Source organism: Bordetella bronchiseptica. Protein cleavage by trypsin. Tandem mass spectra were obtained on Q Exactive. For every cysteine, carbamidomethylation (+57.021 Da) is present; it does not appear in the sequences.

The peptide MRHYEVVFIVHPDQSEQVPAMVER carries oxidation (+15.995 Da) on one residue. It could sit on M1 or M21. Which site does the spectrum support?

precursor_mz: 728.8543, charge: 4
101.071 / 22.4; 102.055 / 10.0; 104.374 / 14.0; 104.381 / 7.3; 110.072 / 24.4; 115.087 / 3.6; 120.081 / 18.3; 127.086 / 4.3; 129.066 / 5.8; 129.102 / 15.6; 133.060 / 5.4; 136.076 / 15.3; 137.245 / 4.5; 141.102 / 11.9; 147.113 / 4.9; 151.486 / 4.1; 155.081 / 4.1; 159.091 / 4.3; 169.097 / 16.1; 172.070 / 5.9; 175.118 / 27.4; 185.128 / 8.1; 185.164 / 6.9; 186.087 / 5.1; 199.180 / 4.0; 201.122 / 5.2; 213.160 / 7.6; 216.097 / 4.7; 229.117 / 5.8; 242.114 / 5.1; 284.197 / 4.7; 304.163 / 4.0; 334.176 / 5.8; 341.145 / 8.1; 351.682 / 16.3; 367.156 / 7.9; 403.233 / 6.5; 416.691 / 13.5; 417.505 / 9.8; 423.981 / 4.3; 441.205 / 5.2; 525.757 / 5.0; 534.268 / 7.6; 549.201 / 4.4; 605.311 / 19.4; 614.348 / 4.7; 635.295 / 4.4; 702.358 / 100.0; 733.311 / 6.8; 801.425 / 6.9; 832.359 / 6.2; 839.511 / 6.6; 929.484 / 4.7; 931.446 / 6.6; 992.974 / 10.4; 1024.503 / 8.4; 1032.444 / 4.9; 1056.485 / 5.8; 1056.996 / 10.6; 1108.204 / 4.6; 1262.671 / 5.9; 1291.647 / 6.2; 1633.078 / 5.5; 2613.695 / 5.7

The modification lies on M1, hence M[+15.9949]RHYEVVFIVHPDQSEQVPAMVER. Looking at y6^2+ at 351.682, y5 at 605.311 and y6 at 702.358, the match is with M1, not with M21.

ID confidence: good, 90%
Fragment assignments: 101.071: Q immonium, 102.055: E immonium, 110.072: H immonium, 120.081: F immonium, 136.076: Y immonium, 141.102: int. PA-CO, 169.097: int. PA, 175.118: y1, 185.164: int. IV-CO, 201.122: int. EV-CO, 213.160: int. IV, 216.097: int. QS, 229.117: int. EV, 304.163: y2, 341.145: int. PDQ, 351.682: y6^2+, 367.156: b5^2+, 403.233: y3, 416.691: b6^2+, 441.205: b3, 534.268: y4, 605.311: y5, 702.358: y6, 733.311: b5, 801.425: y7, 929.484: y8, 931.446: b7, 1056.485: b17^2+